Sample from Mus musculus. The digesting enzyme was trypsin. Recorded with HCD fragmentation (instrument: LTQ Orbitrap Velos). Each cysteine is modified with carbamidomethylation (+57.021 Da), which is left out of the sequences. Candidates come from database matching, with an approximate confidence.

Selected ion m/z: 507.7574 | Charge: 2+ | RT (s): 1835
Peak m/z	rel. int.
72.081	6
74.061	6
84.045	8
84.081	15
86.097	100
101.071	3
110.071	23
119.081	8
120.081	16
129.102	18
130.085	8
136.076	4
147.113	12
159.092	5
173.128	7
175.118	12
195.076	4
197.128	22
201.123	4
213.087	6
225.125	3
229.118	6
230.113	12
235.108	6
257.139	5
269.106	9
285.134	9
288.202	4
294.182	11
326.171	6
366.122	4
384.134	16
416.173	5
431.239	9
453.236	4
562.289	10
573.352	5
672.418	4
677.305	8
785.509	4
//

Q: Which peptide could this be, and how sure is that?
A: (pyro)-QLLDMHFK
Confidence: 0.99

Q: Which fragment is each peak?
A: 84.05 (a1); 84.08 (K-NH3 immonium); 86.10 (L/I immonium); 101.07 (Q immonium); 110.07 (H immonium); 120.08 (F immonium); 129.10 (y1-H2O); 130.09 (y1-NH3); 147.11 (y1); 197.13 (a2); 201.12 (int. LD-CO); 225.13 (b2); 229.12 (int. LD); 257.14 (int. HF-CO); 269.11 (int. MH); 285.13 (int. HF); 294.18 (y2); 384.13 (int. DMH); 416.17 (int. MHF); 431.24 (y3); 453.24 (b4); 562.29 (y4); 677.31 (y5)